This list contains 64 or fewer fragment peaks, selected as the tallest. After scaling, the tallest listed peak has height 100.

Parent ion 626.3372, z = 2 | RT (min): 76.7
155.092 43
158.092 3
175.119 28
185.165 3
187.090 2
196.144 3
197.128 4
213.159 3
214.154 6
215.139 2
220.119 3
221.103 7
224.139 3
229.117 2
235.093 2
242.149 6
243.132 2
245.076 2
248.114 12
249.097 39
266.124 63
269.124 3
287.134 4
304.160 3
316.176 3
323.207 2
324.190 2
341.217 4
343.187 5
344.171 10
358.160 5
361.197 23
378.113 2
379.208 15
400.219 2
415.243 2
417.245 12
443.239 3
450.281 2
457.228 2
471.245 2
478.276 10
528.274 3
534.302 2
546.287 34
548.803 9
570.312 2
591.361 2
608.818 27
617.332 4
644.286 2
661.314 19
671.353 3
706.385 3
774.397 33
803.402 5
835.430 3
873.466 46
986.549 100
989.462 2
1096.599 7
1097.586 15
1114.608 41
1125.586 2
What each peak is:
- 175.119: y1+
- 304.160: y2+
- 417.245: y3+
- 546.287: y4+
- 661.314: y5+
- 774.397: y6+
- 873.466: y7+
- 986.549: y8+
- 1114.608: y9+
- 266.124: b2+
- 379.208: b3+
- 478.276: b4+
- 591.361: b5+
- 706.385: b6+
- 835.430: b7+
- 158.092: y1-NH3+
- 287.134: y2-NH3+
- 400.219: y3-NH3+
- 528.274: y4-H2O+
- 644.286: y5-NH3+
- 1096.599: y9-H2O+
- 1097.586: y9-NH3+
- 548.803: y9-H2O++
- 248.114: b2-H2O+
- 249.097: b2-NH3+
- 361.197: b3-H2O+
- 450.281: a4+
- 617.332: precursor-H2O++
- 185.165: int. LV-CO
- 213.159: int. LV
- 214.154: int. QL-CO
- 215.139: int. EL-CO
- 229.117: int. ID
- 242.149: int. QL
- 243.132: int. EL
- 245.076: int. DE
- 341.217: int. QLV
- 358.160: int. IDE
- 457.228: int. VIDE
- 471.245: int. IDEL
Top hit: HQLVIDELER (prob. 99%)
Modifications: none
Formula: C54H90N16O18
Mass error: -1.6 ppm
Intensity explained: 80%

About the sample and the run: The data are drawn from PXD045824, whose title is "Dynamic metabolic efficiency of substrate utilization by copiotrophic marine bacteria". The study covers Alteromonas macleodii and Ruegeria pomeroyi DSS-3. The sample: strain: DSS-3; material: cells; medium: acetate. Protease for the digest: trypsin. Acquisition instrument: Orbitrap Fusion.